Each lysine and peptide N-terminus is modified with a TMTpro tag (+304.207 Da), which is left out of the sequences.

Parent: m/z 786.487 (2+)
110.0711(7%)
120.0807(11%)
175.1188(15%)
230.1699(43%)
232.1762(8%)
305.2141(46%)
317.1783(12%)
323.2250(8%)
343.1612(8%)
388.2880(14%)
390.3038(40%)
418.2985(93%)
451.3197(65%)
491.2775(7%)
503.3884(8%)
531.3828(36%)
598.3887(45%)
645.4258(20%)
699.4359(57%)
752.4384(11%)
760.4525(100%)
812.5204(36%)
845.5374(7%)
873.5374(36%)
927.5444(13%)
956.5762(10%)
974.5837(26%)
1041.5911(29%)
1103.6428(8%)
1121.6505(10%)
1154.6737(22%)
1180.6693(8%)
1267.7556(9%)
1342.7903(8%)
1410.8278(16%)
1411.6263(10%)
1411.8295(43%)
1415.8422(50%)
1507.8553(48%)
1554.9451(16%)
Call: LINDITFK
Confidence: 99%
Elemental formula: C61[13C]14H124N12[15N]4O19 | Matched intensity: 69% | Backbone bonds with an ion: 7 of 7 | Species: Mus musculus | Precursor neutral mass: 1570.959 Da | Residues the ladder does not order: none
Explained peaks:
- 451.3197: y1 +K
- 598.3887: y2 +F
- 699.4359: y3 +T
- 812.5204: y4 +I
- 927.5444: y5 +D
- 1041.5911: y6 +N
- 1154.6737: y7 +I
- 418.2985: b1 +L
- 531.3828: b2 +I
- 645.4258: b3 +N
- 760.4525: b4 +D
- 873.5374: b5 +I
- 974.5837: b6 +T
- 1121.6505: b7 +F
- 956.5762: b6-H2O
- 1103.6428: b7-H2O
- 390.3038: a1
- 503.3884: a2
- 845.5374: a5
- 343.1612: internal IND
- 120.0807: imm F
- 305.2141: whole tag

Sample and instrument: The specimen is from Mus musculus. Conditions of this sample: strain: C57BL/6J; genotype: wild type; mixed in run: ages 6, 15, 24 and 30 months. The digest was prepared with trypsin. Mass spectrometer used: Orbitrap Fusion Lumos.